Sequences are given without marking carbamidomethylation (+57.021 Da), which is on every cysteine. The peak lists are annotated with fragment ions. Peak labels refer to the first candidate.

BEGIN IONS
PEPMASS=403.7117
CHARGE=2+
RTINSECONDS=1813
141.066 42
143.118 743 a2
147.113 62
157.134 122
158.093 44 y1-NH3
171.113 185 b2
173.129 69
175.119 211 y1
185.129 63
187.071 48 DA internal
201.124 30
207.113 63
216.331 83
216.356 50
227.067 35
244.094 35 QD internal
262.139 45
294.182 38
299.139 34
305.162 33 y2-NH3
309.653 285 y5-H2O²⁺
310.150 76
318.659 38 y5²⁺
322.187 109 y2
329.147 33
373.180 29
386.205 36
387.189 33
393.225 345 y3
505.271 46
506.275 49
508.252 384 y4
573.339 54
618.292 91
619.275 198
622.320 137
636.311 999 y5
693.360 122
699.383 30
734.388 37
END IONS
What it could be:
  AVQDAFR: 99%
Theoretical neutral mass: 805.4083 Da; Backbone bonds with an ion: 5 of 6; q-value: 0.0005; Protein: Dipeptidyl peptidase 2 (DPP7, A0AAF6DLP3); Species: Bos taurus; Precursor neutral mass: 805.409 Da; Order taken from the database: A1-V2

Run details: Organism of origin: Bos taurus. Sample details: material: testes parenchyma. Cleaved with trypsin. Tandem mass spectra were obtained on Q Exactive by means of HCD fragmentation.